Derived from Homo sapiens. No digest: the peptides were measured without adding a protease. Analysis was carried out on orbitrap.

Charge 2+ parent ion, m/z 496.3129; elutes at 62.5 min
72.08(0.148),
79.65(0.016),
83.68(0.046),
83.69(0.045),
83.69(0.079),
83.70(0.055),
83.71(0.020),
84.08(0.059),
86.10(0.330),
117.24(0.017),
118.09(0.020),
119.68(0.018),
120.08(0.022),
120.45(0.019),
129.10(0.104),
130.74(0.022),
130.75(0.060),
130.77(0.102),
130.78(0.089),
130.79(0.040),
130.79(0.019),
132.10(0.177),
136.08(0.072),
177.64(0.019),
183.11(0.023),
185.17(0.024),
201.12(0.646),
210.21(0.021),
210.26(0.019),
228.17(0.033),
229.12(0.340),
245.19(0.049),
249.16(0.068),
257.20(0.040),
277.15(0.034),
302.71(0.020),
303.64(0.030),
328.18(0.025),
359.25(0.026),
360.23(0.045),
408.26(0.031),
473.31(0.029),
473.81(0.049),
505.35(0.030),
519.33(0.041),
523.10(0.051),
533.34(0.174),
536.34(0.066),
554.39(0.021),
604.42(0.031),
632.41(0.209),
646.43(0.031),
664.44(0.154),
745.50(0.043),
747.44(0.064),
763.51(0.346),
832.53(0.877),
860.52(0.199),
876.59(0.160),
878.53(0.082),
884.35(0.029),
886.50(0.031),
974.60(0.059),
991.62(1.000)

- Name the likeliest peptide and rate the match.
  DLVKKYIL
Certainty: 0.99

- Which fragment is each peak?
  - 72.08: imm V
- 84.08: imm K-NH3
- 86.10: imm L/I
- 132.10: y1
- 136.08: imm Y
- 201.12: a2
- 228.17: VK internal
- 229.12: b2
- 245.19: y2
- 249.16: YI-CO internal
- 257.20: KK internal
- 277.15: YI internal
- 328.18: b3
- 519.33: VKKY internal
- 533.34: KKYI internal
- 536.34: y4
- 664.44: y5
- 747.44: b6
- 763.51: y6
- 832.53: a7
- 860.52: b7
- 876.59: y7
- 991.62: precursor

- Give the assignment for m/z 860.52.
  That's b7 at m/z 860.52, in other words the first 7 residues (DLVKKYI), charge 1+.